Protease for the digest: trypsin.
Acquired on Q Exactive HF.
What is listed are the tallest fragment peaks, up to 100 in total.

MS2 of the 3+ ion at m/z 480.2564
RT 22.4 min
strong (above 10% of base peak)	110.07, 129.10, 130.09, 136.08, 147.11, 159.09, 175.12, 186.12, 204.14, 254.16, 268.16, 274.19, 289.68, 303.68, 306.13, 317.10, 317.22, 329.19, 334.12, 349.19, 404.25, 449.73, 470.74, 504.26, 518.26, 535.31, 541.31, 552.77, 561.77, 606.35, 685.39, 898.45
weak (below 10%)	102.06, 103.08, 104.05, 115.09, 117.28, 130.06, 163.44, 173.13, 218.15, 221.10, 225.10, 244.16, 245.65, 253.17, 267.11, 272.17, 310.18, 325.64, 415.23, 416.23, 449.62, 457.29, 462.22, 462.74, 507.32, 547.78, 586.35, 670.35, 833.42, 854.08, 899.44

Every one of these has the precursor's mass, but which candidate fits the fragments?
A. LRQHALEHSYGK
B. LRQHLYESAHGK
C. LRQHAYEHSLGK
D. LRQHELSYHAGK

Chosen: C (LRQHAYEHSLGK).

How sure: 0.99
Explained peaks: 102.06 -> immonium E, 110.07 -> immonium H, 129.10 -> y1-H2O, 130.09 -> y1-NH3, 136.08 -> immonium Y, 147.11 -> y1, 186.12 -> y2-H2O, 204.14 -> y2, 225.10 -> int HS, 253.17 -> b2-NH3, 267.11 -> int EH, 268.16 -> b4^2, 303.68 -> b5^2, 317.22 -> y3, 404.25 -> y4, 449.73 -> b7^2, 507.32 -> a4, 518.26 -> b8^2, 535.31 -> b4, 541.31 -> y5, 552.77 -> b9-H2O^2, 561.77 -> b9^2, 606.35 -> b5, 670.35 -> y6, 833.42 -> y7, 898.45 -> b7